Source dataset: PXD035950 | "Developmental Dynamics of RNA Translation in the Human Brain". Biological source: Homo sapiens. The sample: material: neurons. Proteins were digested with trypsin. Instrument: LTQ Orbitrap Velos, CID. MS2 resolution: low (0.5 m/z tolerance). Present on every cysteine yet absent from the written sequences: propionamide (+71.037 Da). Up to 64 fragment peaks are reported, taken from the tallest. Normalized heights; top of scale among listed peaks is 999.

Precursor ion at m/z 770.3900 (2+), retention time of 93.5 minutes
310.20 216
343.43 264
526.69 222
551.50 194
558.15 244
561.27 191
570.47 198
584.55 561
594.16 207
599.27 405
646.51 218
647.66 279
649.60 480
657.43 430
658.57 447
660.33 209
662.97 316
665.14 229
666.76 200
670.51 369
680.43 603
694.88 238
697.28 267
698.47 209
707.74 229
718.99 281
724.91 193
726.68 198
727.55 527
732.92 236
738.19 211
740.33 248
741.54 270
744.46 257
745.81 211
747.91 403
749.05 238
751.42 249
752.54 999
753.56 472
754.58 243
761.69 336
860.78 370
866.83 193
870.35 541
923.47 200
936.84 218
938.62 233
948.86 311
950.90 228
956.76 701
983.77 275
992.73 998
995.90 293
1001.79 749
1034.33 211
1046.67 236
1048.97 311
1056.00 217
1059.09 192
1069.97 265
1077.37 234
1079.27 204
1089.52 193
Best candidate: not identified